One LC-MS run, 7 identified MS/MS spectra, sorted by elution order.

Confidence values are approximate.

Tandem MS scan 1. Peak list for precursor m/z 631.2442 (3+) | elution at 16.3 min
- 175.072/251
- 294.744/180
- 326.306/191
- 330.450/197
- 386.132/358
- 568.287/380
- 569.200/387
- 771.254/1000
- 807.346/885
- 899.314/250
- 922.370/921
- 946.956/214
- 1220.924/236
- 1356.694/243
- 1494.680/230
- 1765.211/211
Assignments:
mz,ion
807.346,y7
922.370,y8 +D
569.200,b6
771.254,b8 +SD
386.132,b8++
899.314,b9 +Q
175.072,a2
ID: DSGHGDSDQADSDQDTNK (confidence 0.90)
Calculated mass: 1890.7100 Da

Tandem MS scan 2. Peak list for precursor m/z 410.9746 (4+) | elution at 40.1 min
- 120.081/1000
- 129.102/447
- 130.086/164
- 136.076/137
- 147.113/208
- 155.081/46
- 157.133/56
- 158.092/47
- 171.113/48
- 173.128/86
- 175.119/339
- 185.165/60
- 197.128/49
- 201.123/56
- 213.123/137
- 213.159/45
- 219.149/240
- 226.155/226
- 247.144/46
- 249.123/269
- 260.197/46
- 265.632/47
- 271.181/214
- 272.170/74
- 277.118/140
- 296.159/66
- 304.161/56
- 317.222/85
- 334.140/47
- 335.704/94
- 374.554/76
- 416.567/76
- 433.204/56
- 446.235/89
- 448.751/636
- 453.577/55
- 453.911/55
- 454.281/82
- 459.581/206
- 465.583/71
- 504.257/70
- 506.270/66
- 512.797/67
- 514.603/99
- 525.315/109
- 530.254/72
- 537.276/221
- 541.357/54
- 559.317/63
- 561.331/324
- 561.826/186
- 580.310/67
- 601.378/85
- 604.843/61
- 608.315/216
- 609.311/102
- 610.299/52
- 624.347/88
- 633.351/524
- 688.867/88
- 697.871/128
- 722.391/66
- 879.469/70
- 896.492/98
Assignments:
mz,ion
175.119,y1 +R
541.357,y4 +PLR
271.181,y4++
335.704,y5++ +E
896.492,y7 +PE
448.751,y7++
512.797,y8++ +K
561.331,y9++ +P
374.554,y9+++
604.843,y10++ +S
633.351,y11++ +G
697.871,y12++ +E
465.583,y12+++
514.603,y13+++ +F
247.144,b2 +VF
433.204,b4 +EG
158.092,y1-NH3
879.469,y7-NH3
624.347,y11-H2O++
688.867,y12-H2O++
219.149,a2
226.155,int(PK)
249.123,int(FE-CO)
277.118,int(FE)
334.140,int(FEG)
120.081,imm(F)
ID: VFEGSPKPEEPLRR (confidence 0.99)
Calculated mass: 1639.8682 Da

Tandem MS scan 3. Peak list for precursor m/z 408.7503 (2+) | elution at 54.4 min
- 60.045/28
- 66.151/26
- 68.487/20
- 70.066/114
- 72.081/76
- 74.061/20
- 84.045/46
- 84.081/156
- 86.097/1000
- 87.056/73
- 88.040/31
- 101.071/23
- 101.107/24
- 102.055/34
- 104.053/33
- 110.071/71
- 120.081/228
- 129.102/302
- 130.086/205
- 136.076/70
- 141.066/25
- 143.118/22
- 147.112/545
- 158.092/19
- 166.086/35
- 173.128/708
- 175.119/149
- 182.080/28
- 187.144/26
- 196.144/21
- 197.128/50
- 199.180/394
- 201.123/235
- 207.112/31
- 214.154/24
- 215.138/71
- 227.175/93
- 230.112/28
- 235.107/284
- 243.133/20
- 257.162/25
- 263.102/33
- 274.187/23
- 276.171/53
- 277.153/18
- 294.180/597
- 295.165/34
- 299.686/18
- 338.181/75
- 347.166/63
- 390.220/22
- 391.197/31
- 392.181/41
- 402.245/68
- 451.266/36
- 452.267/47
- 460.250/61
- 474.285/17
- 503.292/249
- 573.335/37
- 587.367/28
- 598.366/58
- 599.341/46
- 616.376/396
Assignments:
mz,ion
175.119,y1 +R
274.187,y2 +V
402.245,y3 +Q
503.292,y4 +T
616.376,y5 +L
201.123,b2 +SL
158.092,y1-NH3
257.162,y2-NH3
598.366,y5-H2O
299.686,y5-H2O++
60.045,a1
173.128,a2
187.144,int(LT-CO)
197.128,int(LT-H2O)
199.180,int(LL-CO)
215.138,int(LT)
227.175,int(LL)
230.112,int(TQ)
72.081,imm(V)
74.061,imm(T)
84.045,imm(Q-NH3)
86.097,imm(L/I)
101.071,imm(Q)
ID: SLLTQVR (confidence 0.99)
Calculated mass: 815.4865 Da

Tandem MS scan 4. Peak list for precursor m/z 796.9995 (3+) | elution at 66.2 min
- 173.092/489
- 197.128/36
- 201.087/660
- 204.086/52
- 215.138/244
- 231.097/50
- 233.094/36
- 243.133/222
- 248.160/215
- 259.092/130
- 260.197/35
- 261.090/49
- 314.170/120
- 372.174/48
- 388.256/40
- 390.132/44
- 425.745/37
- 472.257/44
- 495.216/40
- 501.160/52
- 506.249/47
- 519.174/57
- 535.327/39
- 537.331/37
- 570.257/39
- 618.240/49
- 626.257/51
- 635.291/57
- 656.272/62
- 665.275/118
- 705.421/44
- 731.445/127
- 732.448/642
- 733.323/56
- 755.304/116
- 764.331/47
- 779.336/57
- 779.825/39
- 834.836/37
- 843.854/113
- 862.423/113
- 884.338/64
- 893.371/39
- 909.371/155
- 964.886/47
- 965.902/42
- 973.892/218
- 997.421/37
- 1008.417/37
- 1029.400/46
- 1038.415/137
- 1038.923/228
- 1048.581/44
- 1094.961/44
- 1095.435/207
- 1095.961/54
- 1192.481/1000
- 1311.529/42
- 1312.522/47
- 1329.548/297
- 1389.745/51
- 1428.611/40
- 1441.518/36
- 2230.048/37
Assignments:
mz,ion
248.160,y2 +TK
506.249,y4 +EE
635.291,y5 +E
764.331,y6 +E
893.371,y7 +E
1095.435,y9 +SD
1192.481,y10 +P
1329.548,y11 +H
665.275,y11++
1428.611,y12 +V
779.336,y13++ +E
843.854,y14++ +E
909.371,y15++ +M
973.892,y16++ +E
1038.415,y17++ +E
1094.961,y18++ +L
201.087,b2 +AE
314.170,b3 +L
1311.529,y11-H2O
1312.522,y11-NH3
656.272,y11-H2O++
834.836,y14-H2O++
964.886,y16-H2O++
1029.400,y17-H2O++
173.092,a2
215.138,int(EL-CO)
231.097,int(ET)
233.094,int(EM-CO)
243.133,int(EL)
259.092,int(EE)
261.090,int(EM)
372.174,int(ELE)
390.132,int(EEM)
495.216,int(EEVH)
519.174,int(EEME)
1038.923,y17++ 13C
ID: AELEEMEEVHPSDEEEEETK (confidence 0.99)
Calculated mass: 2387.9799 Da

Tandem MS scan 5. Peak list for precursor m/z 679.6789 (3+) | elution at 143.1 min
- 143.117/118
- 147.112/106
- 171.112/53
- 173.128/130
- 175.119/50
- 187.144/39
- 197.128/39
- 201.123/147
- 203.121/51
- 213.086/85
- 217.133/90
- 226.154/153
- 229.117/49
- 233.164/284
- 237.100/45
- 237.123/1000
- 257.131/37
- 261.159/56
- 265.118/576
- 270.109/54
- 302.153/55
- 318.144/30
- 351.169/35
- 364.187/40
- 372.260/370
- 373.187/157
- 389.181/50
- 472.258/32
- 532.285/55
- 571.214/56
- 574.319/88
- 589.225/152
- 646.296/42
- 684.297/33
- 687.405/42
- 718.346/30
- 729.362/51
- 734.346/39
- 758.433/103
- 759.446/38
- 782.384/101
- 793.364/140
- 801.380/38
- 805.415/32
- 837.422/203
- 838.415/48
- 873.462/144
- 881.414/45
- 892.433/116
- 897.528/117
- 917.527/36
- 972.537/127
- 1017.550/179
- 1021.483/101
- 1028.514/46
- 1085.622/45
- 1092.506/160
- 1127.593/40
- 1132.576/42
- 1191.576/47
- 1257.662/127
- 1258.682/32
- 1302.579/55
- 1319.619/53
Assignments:
mz,ion
147.112,y1 +K
372.260,y3 +PK
574.319,y5 +SD
687.405,y6 +L
758.433,y7 +A
873.462,y8 +D
972.537,y9 +V
1085.622,y10 +I
1257.662,y12 +GD
837.422,y16++
265.118,b2 +TY
364.187,b3 +V
237.123,a2
173.128,int(LS-CO)
197.128,int(VP)
201.123,int(LS)
213.086,int(PD)
226.154,int(PK)
229.117,int(DI)
270.109,int(PDG)
589.225,int(PDGFGD)
ID: TYVPDGFGDIVDALSDPKK (confidence 0.99)
Calculated mass: 2036.0102 Da

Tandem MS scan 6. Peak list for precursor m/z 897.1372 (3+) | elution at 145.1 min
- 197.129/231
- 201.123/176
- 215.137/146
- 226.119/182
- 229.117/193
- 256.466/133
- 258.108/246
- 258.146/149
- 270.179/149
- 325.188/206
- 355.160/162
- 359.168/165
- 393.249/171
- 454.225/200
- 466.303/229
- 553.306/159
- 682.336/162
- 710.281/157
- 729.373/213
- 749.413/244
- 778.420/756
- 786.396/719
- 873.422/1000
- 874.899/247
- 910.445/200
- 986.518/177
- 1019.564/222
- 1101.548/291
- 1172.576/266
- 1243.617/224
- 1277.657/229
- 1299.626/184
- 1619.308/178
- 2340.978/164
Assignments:
mz,ion
729.373,y6
786.396,y7 +G
873.422,y8 +S
986.518,y9 +L
1101.548,y10 +D
1172.576,y11 +A
1243.617,y12 +A
270.179,b3 +VAV
466.303,b5 +PV
258.146,y2-H2O
197.129,int(VP)
201.123,int(LS)
226.119,int(PQ)
229.117,int(EV)
258.108,int(QE)
325.188,int(PVQ)
355.160,int(PQE)
393.249,int(VPVP)
454.225,int(PVQE)
682.336,int(PVQEVE)
ID: VAVPVPVQEVEIDAAADLSGPQEVEK (confidence 0.90)
Calculated mass: 2688.3858 Da

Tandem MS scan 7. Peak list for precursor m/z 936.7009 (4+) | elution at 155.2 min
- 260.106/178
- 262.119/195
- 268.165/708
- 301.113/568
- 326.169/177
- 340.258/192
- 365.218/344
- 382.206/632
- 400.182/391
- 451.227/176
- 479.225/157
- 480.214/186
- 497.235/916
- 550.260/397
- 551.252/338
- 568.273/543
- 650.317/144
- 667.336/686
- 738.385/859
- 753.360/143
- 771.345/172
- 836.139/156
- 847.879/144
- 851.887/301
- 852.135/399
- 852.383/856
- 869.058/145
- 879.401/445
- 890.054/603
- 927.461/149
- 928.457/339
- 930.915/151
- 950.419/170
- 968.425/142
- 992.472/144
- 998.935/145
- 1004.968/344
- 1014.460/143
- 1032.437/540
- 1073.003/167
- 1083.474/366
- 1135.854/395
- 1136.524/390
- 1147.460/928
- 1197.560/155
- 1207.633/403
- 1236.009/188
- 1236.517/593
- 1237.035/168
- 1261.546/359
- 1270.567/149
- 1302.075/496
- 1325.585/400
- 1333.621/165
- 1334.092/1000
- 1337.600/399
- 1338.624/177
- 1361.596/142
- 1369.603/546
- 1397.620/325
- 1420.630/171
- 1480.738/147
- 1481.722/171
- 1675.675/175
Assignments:
mz,ion
365.218,y3 +FAK
1032.437,y8
1147.460,y9 +D
1397.620,y11 +HI
1675.675,y13 +YD
998.935,y16++ +HAL
1236.009,y20++
1334.092,y22++ +PV
1369.603,y23++ +A
851.887,y30++++
340.258,b3 +ILI
1302.075,y22-CH4SO++
1325.585,y22-NH3++
1337.600,y23-CH4SO++
268.165,int(IPG)
301.113,int(NDA)
382.206,int(PGIN)
400.182,int(GIND)
451.227,int(EHAL)
497.235,int(PGIND)
568.273,int(PGINDA)
852.135,y30++++ 13C
852.383,y30++++ 13C2
ID: ILIPGINDAVAPVTDEEHALYDHIDFDM(ox)EEFAK (confidence 0.90)
Calculated mass: 3742.7713 Da

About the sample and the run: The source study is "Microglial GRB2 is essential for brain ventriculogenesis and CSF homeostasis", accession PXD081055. Organism(s): Mus musculus. The study asks how loss of the adaptor protein GRB2 in microglia affects brain development and cerebrospinal fluid homeostasis. Whole brains from control (Grb2 fl/fl) mice and hydrocephalic mice with microglia-specific Grb2 deletion (Cx3cr1-Cre Grb2 fl/fl) were compared by label-free proteomics. Sample details: material: whole brain; genotype: microglia-specific Grb2 knockout (Cx3cr1-Cre Grb2 fl/fl); health: hydrocephalus. Protease for the digest: trypsin. These are HCD spectra acquired on Q Exactive Plus.